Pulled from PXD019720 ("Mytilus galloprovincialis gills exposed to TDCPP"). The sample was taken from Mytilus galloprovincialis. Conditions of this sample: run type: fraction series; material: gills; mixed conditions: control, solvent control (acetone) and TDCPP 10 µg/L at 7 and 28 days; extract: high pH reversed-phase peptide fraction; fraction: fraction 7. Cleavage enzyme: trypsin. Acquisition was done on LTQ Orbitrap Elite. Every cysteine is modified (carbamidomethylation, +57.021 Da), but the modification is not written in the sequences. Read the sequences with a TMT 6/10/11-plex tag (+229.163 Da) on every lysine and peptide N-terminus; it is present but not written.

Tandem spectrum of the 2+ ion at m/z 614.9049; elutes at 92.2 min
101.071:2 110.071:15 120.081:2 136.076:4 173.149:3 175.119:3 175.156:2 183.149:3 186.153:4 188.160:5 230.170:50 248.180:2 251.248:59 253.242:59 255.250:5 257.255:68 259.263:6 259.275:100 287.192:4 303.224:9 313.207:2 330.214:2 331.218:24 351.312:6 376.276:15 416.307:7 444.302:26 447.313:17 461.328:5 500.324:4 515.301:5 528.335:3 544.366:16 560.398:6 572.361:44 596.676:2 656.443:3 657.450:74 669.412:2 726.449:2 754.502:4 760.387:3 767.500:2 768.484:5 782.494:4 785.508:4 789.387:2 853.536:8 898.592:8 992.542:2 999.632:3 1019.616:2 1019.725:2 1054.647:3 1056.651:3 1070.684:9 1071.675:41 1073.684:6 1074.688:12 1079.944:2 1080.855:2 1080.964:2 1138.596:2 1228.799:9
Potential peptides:
- TLQPIAK, probability 0.99
Mods: only the fixed ones; Theoretical neutral mass: 1227.7957 Da; Bonds covered: 6 of 6; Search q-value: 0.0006; From protein: Uncharacterized protein (MGAL_10B082893, A0A8B6F785); Location: 411-417; Taxon: Mytilus galloprovincialis; Order not fixed by the main ion series: none
Peaks accounted for:
657.450,y4
230.170,tag ion
572.361,b3
444.302,b2
331.218,b1
447.313,y2
544.366,a3
376.276,y1
1228.799,parent
303.224,a1
853.536,b6
898.592,y6
416.307,a2
560.398,y3
768.484,y5-NH3
754.502,a5
785.508,y5
782.494,b5
101.071,imm Q
669.412,b4